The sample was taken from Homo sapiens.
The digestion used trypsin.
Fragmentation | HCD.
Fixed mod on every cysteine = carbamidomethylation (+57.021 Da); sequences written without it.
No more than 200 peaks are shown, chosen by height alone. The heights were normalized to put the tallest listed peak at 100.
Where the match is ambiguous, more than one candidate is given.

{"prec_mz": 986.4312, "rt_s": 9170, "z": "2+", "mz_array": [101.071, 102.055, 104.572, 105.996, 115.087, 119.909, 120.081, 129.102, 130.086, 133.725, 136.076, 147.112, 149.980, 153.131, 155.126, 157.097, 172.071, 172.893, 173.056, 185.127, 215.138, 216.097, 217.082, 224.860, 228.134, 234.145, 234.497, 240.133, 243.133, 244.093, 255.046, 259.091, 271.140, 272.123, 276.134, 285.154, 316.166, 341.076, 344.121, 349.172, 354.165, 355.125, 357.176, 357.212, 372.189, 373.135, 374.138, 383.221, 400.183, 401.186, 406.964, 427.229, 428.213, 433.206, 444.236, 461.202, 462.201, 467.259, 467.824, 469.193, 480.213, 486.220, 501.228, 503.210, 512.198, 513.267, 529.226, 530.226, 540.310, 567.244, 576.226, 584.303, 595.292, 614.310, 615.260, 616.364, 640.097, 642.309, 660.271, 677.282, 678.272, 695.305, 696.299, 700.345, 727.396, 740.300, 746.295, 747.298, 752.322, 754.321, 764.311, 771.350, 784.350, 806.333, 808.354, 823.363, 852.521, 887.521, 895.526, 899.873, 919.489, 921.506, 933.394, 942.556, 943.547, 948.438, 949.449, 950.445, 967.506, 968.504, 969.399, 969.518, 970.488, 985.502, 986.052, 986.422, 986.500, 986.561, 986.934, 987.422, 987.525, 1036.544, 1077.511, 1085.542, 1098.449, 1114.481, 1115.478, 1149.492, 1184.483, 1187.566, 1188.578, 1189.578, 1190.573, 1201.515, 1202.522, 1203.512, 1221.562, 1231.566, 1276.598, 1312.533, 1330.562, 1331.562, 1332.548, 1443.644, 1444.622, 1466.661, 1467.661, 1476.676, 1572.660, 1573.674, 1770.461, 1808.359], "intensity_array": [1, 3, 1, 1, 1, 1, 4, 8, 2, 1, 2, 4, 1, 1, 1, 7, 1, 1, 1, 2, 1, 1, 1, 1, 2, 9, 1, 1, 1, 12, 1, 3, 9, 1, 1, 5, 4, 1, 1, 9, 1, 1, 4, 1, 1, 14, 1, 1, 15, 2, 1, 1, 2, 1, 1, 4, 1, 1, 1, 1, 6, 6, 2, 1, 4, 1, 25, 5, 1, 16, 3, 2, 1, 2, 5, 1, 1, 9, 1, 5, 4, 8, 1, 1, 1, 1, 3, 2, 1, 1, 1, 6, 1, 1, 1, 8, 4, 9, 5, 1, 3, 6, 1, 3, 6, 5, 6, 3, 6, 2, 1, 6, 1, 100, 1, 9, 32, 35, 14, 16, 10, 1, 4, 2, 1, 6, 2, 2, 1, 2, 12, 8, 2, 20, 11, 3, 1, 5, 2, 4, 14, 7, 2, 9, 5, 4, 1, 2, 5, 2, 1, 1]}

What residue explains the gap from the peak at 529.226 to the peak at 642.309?
Observed difference: 113.083. Matching residue: leucine or isoleucine (L/I). Residue mass: 113.084.

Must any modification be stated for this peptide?
Yep: carbamylation on the N-terminus.

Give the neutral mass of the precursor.
M = (m/z − 1.00728) × 2 = 1970.848 Da.

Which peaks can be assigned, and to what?
Imm-Q: 101.071
Imm-E: 102.055
a1: 129.102
y1-17: 130.086
Imm-Y: 136.076
y1: 147.112
b1: 157.097
EL-28 internal: 215.138
SQ internal: 216.097
ES internal: 217.082
y2: 234.145
EL internal: 243.133
NE internal: 244.093
EE internal: 259.091
b2: 271.140
y3: 349.172
NEE-18 internal: 355.125
a3: 372.189
NEE internal: 373.135
NEE internal iso1: 374.138
b3: 400.183
b3 iso1: 401.186
y4-18: 462.201
y4: 480.213
NEEL internal: 486.220
a4: 501.228
b4-17: 512.198
b4: 529.226
b4 iso1: 530.226
y5: 567.244
a5: 614.310
b5: 642.309
y6-17: 678.272
y6: 695.305
b6-17: 754.321
b6: 771.350
y7-17: 806.333
y7: 823.363
y15-17^2+: 899.873
y9: 1114.481
y9 iso1: 1115.478
y10-17: 1184.483
y10: 1201.515
y10 iso1: 1202.522
y11: 1330.562
y11 iso1: 1331.562
y12: 1443.644

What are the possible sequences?
(carb)-INEELESQYQQSMDSK
Confidence in the match: high, 99%

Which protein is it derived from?
Small acidic protein (SMAP, O00193), residues 76 to 91.

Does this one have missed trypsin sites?
Missed sites: 0.

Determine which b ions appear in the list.
b1, b2, b3, b4, b5 and b6.